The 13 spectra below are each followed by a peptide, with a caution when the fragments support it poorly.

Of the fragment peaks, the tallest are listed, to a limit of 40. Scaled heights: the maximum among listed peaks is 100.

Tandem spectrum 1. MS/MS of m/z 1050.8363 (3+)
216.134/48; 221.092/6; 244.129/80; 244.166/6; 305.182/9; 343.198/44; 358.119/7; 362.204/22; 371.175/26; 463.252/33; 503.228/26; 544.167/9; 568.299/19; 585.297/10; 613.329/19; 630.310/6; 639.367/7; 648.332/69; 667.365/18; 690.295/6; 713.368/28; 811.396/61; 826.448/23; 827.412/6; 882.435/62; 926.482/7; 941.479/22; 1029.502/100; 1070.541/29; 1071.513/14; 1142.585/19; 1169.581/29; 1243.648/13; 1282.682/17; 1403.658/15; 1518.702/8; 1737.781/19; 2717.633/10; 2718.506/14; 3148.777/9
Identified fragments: 216.13 [a2], 221.09 [int(GY)], 244.13 [b2], 305.18 [y3], 343.20 [b3], 362.20 [y4], 371.18 [int(C(+57.02)PI)], 463.25 [y5], 503.23 [b4], 568.30 [int(PILDE)], 648.33 [y7], 667.37 [int(PILDEV)], 713.37 [b6], 811.40 [y8], 826.45 [b7], 882.44 [y9], 941.48 [b8], 1029.50 [y10], 1142.59 [y11], 1169.58 [b10], 1282.68 [b11], 1403.66 [y13], 1737.78 [y16]
Call: (+57.02)-SVVC(+57.02)PILDEVIMGYNC(+57.02)TIFAYGQTGTGK [likely, 70%]

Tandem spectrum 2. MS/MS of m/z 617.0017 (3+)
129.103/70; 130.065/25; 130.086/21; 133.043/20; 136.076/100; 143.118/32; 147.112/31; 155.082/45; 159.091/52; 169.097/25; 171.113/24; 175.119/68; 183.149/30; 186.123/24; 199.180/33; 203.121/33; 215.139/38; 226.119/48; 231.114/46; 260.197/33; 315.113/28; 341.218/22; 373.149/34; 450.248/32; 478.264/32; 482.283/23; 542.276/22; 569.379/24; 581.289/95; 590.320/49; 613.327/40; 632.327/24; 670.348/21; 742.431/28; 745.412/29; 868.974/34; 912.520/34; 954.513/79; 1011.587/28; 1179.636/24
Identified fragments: 129.10 [y1-H2O], 130.09 [y1-NH3], 133.04 [C(cam) immonium], 143.12 [a1], 147.11 [y1], 171.11 [b1], 260.20 [y2], 341.22 [b3], 632.33 [y5], 745.41 [y6]
Call: (+57.02)-IGLTKLNC(+57.02)FLEQDLK [long shot, 35%]

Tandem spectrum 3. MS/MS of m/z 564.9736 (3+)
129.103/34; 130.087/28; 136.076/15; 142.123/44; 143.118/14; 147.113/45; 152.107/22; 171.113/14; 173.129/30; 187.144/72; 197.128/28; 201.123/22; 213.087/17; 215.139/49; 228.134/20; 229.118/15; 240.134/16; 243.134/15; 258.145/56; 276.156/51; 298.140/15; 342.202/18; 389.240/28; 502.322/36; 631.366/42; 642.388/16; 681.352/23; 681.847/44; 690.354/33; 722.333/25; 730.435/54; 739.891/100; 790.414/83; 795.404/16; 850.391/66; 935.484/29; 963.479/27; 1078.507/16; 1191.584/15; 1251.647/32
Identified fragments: 129.10 [y1-H2O], 130.09 [y1-NH3], 147.11 [y1], 173.13 [int(TV-CO)], 187.14 [a2], 197.13 [b2-H2O], 201.12 [int(TV)], 215.14 [b2], 228.13 [int(VQ)], 229.12 [int(VE)], 243.13 [int(EL)], 258.15 [y2-H2O], 276.16 [y2], 342.20 [int(IVE)], 389.24 [y3], 502.32 [y4], 631.37 [y5], 681.35 [y11-H2O++], 681.85 [y11-NH3++], 690.35 [y11++], 722.33 [b6], 730.44 [y6], 739.89 [y12++], 790.41 [y13++], 850.39 [b7], 935.48 [a8], 963.48 [b8], 1191.58 [b10], 1251.65 [y10]
Call: LTVQEEQIVELIEK with a sodium ion in place of a proton (+21.982 Da) (unlocalised) [very likely, 90%]

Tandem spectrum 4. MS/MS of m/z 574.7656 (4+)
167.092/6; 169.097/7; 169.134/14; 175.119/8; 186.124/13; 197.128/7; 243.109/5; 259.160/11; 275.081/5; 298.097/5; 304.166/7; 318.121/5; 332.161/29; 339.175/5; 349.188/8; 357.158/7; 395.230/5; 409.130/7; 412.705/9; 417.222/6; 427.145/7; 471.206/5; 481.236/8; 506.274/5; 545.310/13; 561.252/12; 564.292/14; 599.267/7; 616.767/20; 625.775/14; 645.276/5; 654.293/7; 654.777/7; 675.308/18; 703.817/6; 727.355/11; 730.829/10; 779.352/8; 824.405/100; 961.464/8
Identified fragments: 169.13 [int(PV-CO)], 175.12 [y1], 197.13 [int(PV)], 243.11 [int(NQ)], 275.08 [int(C(+57.02)N)], 298.10 [int(C(+57.02)H)], 332.16 [b2-NH3], 349.19 [b2], 357.16 [int(PVC(+57.02))], 412.71 [y6++], 417.22 [y3], 471.21 [int(PVC(+57.02)N)], 481.24 [y7++], 545.31 [b4], 561.25 [y8++], 564.29 [y4], 616.77 [y9-H2O++], 625.78 [y9++], 675.31 [y10++], 727.36 [y5], 730.83 [y11-NH3++], 824.41 [y6], 961.46 [y7]
Call: (+57.02)-YKPVC(+57.02)NQVEC(+57.02)HPYFNQR [toss-up, 60%]; YK(+57.02)PVC(+57.02)NQVEC(+57.02)HPYFNQR [long shot, 10%]

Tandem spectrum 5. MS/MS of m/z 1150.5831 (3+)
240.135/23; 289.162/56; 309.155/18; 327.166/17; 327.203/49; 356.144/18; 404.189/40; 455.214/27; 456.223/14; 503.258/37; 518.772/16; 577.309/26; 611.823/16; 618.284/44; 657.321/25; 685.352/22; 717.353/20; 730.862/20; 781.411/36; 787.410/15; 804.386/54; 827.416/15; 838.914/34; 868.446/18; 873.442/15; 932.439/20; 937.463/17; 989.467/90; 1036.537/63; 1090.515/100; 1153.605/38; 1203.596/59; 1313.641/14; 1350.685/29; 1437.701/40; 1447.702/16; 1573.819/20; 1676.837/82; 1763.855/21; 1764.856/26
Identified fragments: 240.14 [int(PAA)], 289.16 [y3], 327.17 [int(SPAA)], 327.20 [b3], 356.14 [int(PEE)], 404.19 [y4], 455.21 [int(VPEE)], 503.26 [y5], 618.28 [y6], 717.35 [y7], 781.41 [b7], 804.39 [y8], 838.91 [y17++], 868.45 [b8], 932.44 [y9], 937.46 [b9-H2O], 989.47 [y10], 1036.54 [b10-H2O], 1090.52 [y11], 1153.61 [b11], 1203.60 [y12], 1313.64 [b12], 1437.70 [y14], 1676.84 [y17], 1763.86 [y18], 1764.86 [y18 M+1]
Call: (+57.02)-IGVPEEVSSVVC(+57.02)FLLSPAASFITGQSVDVDGGR [toss-up, 45%]

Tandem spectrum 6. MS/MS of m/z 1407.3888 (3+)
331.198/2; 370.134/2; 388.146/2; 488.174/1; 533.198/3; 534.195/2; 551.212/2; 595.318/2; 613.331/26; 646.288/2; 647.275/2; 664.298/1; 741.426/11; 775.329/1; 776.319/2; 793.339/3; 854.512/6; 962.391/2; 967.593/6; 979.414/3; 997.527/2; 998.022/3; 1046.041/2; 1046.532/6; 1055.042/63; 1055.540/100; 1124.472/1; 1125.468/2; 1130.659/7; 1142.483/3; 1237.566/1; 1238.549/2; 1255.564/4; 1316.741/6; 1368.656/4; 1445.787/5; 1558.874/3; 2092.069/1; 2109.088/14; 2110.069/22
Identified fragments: none made
Call: no reliable match

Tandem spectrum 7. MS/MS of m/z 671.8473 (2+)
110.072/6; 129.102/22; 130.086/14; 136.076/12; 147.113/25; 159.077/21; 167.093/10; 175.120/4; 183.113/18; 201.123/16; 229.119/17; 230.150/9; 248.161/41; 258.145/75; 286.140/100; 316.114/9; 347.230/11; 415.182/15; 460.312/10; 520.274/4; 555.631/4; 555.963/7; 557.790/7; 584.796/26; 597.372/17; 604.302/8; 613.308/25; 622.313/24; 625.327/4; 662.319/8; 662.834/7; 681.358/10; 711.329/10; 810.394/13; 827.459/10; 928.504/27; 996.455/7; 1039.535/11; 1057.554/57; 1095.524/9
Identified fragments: 110.07 [H immonium], 129.10 [y1-H2O], 130.09 [y1-NH3], 147.11 [y1], 183.11 [int(VT-H2O)], 201.12 [int(VT)], 230.15 [y2-H2O], 248.16 [y2], 258.15 [a2], 286.14 [b2], 316.11 [int(E(+57.02)E)], 347.23 [y3], 415.18 [b3], 460.31 [y4], 520.27 [y9-H2O++], 597.37 [y5], 613.31 [y10-H2O++], 622.31 [y10++], 662.83 [parent-H2O++], 827.46 [y7], 928.50 [y8], 996.46 [b8], 1039.54 [y9-H2O], 1057.55 [y9], 1095.52 [b9]
Call: VE(+57.02)ETTEHLVTK [likely, 70%]

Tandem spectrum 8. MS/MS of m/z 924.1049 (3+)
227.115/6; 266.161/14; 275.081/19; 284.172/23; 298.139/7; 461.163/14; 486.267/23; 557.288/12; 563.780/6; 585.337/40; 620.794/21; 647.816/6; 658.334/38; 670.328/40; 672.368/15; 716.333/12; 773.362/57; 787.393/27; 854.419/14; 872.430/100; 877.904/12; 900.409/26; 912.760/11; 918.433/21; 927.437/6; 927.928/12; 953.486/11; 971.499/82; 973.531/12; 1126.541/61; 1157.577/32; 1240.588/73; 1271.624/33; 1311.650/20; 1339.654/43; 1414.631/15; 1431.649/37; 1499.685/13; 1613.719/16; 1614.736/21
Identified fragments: 227.12 [b2-NH3], 266.16 [y2-H2O], 275.08 [int(C(+57.02)N)], 284.17 [y2], 461.16 [int(C(+57.02)NW)], 486.27 [b4], 557.29 [y4], 563.78 [b10++], 585.34 [b5], 620.79 [b11++], 658.33 [y5], 670.33 [b12++], 672.37 [b6], 716.33 [y11++], 773.36 [y6], 787.39 [b7], 854.42 [y7-H2O], 872.43 [y7], 900.41 [b15++], 918.43 [parent-NH3+++], 953.49 [y8-H2O], 971.50 [y8], 1126.54 [b10], 1157.58 [y9], 1240.59 [b11], 1271.62 [y10], 1311.65 [a12], 1339.65 [b12], 1414.63 [y11-NH3], 1431.65 [y11], 1499.69 [b13], 1613.72 [b14]
Call: SRLEVSDD(-18.01)LENVC(+57.02)NWVVDTC(+57.02)LHK [likely, 75%]; SRLEVSDDLE(-18.01)NVC(+57.02)NWVVDTC(+57.02)LHK [long shot, 10%]

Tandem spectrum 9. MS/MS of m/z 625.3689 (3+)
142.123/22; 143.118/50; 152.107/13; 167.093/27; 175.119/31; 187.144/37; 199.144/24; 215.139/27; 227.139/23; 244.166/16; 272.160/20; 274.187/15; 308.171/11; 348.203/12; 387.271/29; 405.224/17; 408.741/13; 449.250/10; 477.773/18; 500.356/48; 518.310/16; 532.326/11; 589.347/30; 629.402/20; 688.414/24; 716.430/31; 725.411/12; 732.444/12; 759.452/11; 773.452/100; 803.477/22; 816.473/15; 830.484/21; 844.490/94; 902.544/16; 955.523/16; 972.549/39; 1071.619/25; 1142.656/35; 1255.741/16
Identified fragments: none made
Call: no peptide assigned

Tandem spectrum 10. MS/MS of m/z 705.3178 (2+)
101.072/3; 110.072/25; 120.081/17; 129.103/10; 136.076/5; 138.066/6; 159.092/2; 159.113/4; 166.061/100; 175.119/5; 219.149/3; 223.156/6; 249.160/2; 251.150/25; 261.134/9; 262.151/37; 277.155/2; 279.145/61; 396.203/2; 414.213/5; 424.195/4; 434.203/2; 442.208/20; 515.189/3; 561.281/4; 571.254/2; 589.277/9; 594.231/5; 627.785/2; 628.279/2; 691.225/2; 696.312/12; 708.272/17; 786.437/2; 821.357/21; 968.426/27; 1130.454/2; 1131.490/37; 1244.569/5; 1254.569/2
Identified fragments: 110.07 [H immonium], 120.08 [F immonium], 136.08 [Y immonium], 138.07 [a1], 166.06 [b1], 175.12 [y1], 249.16 [int(IY-CO)], 251.15 [a2], 261.13 [b2-H2O], 262.15 [y2], 277.16 [int(IY)], 279.15 [b2], 414.21 [a3], 424.20 [b3-H2O], 434.20 [y4], 442.21 [b3], 561.28 [a4], 589.28 [b4], 594.23 [y5], 696.31 [parent-H2O++], 708.27 [y6], 821.36 [y7], 968.43 [y8], 1131.49 [y9], 1244.57 [y10]
Call: (+27.99)-HIYFINC(+57.02)GDSR [very likely, 85%]

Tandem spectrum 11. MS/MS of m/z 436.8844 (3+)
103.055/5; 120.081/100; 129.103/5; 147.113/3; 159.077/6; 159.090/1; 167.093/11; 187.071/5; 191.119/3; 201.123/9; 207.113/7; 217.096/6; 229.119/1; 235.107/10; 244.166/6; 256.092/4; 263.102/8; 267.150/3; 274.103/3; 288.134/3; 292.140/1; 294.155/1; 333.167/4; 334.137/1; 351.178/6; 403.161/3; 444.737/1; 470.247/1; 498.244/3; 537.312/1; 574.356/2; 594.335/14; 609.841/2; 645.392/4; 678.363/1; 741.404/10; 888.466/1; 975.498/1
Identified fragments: 120.08 [F immonium], 129.10 [y1-H2O], 147.11 [y1], 159.08 [int(AS)], 187.07 [int(DA)], 235.11 [a2], 244.17 [y2], 256.09 [int(DAS-H2O)], 263.10 [b2], 274.10 [int(DAS)], 292.14 [int(H(+57.02)P)], 294.16 [int(VH(+57.02))], 334.14 [b3], 351.18 [int(GVH(+57.02))], 403.16 [b4-H2O], 444.74 [y7++], 498.24 [int(FGVH(+57.02))], 537.31 [y4], 594.34 [y5], 741.40 [y6], 888.47 [y7], 975.50 [y8]
Call: FDASFFGVH(+57.02)PK [likely, 70%]

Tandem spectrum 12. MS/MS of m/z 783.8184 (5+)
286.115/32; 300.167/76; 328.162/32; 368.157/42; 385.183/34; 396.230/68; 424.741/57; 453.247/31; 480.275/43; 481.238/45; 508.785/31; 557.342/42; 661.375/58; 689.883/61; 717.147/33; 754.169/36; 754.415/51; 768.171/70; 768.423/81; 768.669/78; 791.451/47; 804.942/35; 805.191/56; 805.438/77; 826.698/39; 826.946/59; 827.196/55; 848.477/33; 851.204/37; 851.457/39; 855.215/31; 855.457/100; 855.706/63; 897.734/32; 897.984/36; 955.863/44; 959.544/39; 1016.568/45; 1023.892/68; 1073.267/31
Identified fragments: 286.12 [b3], 328.16 [int(GNVG)], 368.16 [b4-NH3], 385.18 [b4], 396.23 [y7++], 480.28 [y9++], 557.34 [y5], 661.38 [y13++], 791.45 [y7], 959.54 [y9]
Call: (+57.02)-GGNVGINSFGFGGSNVHIILRPNTQPPPAPAPHATLPR [long shot, 25%]; GGNVGINSFGFGGSNVHIILRPNTQPPPAPAPH(+57.02)ATLPR [long shot, 5%]

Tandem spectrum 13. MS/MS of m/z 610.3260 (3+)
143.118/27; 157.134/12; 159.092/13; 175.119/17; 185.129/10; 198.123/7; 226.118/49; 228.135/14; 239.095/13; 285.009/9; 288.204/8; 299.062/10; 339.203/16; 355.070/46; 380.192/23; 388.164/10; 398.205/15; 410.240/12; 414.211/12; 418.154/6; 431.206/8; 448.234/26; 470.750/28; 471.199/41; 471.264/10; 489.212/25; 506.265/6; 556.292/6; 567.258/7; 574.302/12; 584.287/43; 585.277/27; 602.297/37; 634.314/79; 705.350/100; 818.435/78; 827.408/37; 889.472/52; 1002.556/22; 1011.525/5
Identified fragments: 143.12 [a1], 157.13 [int(LA-CO)], 159.09 [W immonium], 175.12 [y1], 185.13 [int(LA)], 198.12 [int(PQ-CO)], 226.12 [int(PQ)], 228.14 [b2], 288.20 [y2], 339.20 [int(LPQ)], 388.16 [b3], 410.24 [int(PQLA)], 418.15 [int(AWC(+57.02))], 431.21 [y3-NH3], 448.23 [y3], 471.20 [b4-H2O], 489.21 [b4], 574.30 [a5], 584.29 [b5-H2O], 602.30 [b5], 634.31 [y4], 705.35 [y5], 818.44 [y6], 827.41 [b7], 889.47 [y7], 1002.56 [y8], 1011.53 [b9]
Call: (+57.02)-LGC(+57.02)TLPQLAIAWC(+57.02)LR [likely, 70%]

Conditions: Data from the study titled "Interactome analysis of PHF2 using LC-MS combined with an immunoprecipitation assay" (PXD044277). Organism: Homo sapiens. The study seeks proteins that interact with the histone demethylase PHF2 in liver cancer cells. HepG2 cells expressing Flag/SBP-tagged PHF2 were lysed, and PHF2 complexes were pulled down with either anti-Flag or streptavidin affinity beads, then identified by LC-MS/MS. Sample details: strain: HepG2; material: cells; genotype: overexpression of Flag/SBP-tagged PHF2; extract: anti-Flag affinity pull-down; treatment: bait: Flag/SBP-PHF2. Proteolysis was carried out with trypsin. MS instrument: Q Exactive | fragmentation: HCD.